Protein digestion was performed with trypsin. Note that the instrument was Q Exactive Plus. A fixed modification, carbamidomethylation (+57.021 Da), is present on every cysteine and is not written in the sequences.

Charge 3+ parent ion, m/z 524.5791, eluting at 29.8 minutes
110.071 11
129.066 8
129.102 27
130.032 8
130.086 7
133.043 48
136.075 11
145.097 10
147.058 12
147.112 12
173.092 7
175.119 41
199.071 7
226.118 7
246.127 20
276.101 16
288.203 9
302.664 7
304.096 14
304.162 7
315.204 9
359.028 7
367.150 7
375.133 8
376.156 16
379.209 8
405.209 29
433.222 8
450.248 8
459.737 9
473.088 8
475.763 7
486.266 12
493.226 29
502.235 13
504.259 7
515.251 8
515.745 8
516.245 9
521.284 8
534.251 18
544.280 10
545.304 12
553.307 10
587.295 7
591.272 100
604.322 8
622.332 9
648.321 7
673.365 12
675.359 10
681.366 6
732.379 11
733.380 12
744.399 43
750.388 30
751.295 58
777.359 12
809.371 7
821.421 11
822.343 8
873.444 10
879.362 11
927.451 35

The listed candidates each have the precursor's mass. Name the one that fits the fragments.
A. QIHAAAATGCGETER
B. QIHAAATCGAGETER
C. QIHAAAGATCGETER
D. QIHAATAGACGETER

The answer is D. Matching the b and y ions to the spectrum gives 11 for A, 9 for B, 11 for C and 14 for D.

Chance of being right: 99%
Matched peaks:
110.07,immonium H
129.07,int. AG
133.04,immonium C(cam)
145.10,int. AT-28
173.09,int. AT
175.12,y1
302.66,b6-18^2
304.16,y2
367.15,y6-18^2
376.16,y6^2
379.21,b3
405.21,y3
433.22,b4-17
450.25,b4
504.26,b5-17
516.25,y4-18
521.28,b5
534.25,y4
591.27,y5
604.32,b6-18
622.33,b6
675.36,b7-18
732.38,b8-18
750.39,b8
821.42,b9
822.34,y7
879.36,y8